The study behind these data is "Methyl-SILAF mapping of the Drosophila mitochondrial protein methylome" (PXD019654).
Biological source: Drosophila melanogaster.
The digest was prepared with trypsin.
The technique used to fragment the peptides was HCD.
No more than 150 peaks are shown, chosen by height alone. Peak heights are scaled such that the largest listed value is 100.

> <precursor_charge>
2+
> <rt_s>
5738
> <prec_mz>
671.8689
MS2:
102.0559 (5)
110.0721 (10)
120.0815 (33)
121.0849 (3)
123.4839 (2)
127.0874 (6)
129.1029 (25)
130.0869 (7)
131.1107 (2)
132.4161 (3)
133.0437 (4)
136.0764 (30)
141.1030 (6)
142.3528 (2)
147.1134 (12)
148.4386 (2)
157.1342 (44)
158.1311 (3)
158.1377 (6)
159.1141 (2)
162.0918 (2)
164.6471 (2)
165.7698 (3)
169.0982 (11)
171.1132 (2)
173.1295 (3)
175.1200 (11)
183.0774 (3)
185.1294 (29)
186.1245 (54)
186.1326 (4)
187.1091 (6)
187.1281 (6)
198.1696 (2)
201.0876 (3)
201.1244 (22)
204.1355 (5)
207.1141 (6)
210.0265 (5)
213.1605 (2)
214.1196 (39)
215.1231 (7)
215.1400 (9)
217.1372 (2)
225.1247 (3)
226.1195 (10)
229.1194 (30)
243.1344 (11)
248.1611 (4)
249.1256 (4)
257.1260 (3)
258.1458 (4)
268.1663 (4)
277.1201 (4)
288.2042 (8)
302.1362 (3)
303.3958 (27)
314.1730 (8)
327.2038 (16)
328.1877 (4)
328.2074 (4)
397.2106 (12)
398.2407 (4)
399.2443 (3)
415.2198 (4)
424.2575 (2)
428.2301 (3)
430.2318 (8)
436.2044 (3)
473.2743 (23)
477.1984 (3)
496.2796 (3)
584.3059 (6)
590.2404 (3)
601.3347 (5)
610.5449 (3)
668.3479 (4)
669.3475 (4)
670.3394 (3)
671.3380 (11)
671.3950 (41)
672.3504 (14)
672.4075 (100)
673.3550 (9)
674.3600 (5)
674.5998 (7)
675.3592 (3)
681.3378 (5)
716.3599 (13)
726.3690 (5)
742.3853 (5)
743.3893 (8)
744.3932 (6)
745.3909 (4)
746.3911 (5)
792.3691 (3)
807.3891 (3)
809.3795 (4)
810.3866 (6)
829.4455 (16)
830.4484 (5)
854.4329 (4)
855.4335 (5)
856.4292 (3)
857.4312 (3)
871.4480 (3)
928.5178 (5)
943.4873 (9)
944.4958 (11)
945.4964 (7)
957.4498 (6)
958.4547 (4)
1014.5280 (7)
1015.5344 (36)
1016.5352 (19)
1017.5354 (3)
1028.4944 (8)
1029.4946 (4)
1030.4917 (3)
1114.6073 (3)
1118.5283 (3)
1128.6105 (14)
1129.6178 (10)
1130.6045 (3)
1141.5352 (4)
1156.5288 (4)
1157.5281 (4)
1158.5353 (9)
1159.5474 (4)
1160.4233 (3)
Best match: DLVSVIDQPQTK
Match probability: 0.99
PTMs: none; Chemical formula: C58H99N15O21; Theoretical neutral mass: 1341.7140 Da; Mass error: +6.9 ppm; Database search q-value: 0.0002; Protein: RE12073p (Trabd, Q9VG01); Order not fixed by the main ion series: D1-L2, P9-Q10
Assigned peaks: 229.1194 b2; 129.1029 y1-H2O; 473.2743 y4; 201.1244 a2; 829.4455 y7; 716.3599 y6; 147.1134 y1; 397.2106 b4-H2O; 130.0869 y1-NH3; 584.3059 y5-NH3; 601.3347 y5; 830.4484 y7 isotope; 928.5178 y8; 328.1877 b3; 248.1611 y2; 415.2198 b4; 1114.6073 y10; 496.2796 b5-H2O